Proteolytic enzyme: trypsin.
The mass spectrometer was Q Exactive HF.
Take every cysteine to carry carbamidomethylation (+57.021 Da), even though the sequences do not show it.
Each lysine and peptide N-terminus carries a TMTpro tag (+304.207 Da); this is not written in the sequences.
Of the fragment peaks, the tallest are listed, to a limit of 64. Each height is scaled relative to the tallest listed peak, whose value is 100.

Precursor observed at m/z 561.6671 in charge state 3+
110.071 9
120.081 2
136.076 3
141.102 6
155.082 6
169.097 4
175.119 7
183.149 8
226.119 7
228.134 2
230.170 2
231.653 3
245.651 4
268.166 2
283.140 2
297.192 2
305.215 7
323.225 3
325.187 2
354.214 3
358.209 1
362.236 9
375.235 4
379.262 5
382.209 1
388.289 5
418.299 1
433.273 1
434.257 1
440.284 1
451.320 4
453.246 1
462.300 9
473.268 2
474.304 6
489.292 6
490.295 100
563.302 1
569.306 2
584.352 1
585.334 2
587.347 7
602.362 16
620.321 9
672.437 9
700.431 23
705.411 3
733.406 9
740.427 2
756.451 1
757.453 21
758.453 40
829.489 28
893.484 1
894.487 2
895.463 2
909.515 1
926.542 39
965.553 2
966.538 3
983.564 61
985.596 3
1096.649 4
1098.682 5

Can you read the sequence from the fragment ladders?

The 3+ precursor ion, m/z 561.6671, has neutral mass 1681.979 Da.

y ions read from the C-terminal end; the starting point is water plus a proton (19.018):
y1 175.119: +156.101 = R
y3 375.235: +200.116 = a gap consistent with L/I + S, or T + V
y4 474.304: +99.069 = V
y5 602.362: +128.058 = Q
y 758.453: +156.091 = a gap consistent with R, or G + V
y 829.489: +71.036 = A
y 926.542: +97.053 = P
y 983.564: +57.022 = G
y 1096.649: +113.085 = L/I
Last y -> MH+ (whole peptide): 586.34 = a gap that this step does not resolve

b ions, from the N-terminus, starting at a proton (1.007):
b1 362.236: +361.229 = G with the terminal +304.21
b2 490.295: +128.059 = Q
b3 587.347: +97.052 = P
b4 700.431: +113.084 = L/I
b5 757.453: +57.022 = G

These singly charged ions give only part of the sequence: GQPLGPA<156.091>QV<200.116>R. I and L are not distinguished.

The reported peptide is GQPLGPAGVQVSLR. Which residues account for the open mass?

GV accounts for the 156.091 gap (calc. 156.090).
SL accounts for the 200.116 gap (calc. 200.116).
Its calculated mass is 1681.980 Da, and the precursor gives 1681.979.

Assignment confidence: firm
Annotated peaks: 141.102 (int. PA-CO); 155.082 (int. GP); 169.097 (int. PA); 175.119 (y1); 226.119 (int. QP); 228.134 (int. VQ); 268.166 (int. PLG); 283.140 (int. GPAG); 305.215 (whole tag); 325.187 (int. PAGV); 358.209 (y3-NH3); 362.236 (b1); 375.235 (y3); 453.246 (int. PAGVQ); 462.300 (a2); 473.268 (b2-NH3); 474.304 (y4); 490.295 (b2); 584.352 (y5-H2O); 585.334 (y5-NH3); 587.347 (b3); 602.362 (y5); 672.437 (a4); 700.431 (b4); 740.427 (b5-NH3); 757.453 (b5); 758.453 (y7); 829.489 (y8); 909.515 (y9-NH3); 926.542 (y9); 966.538 (y10-NH3); 983.564 (y10); 1096.649 (y11)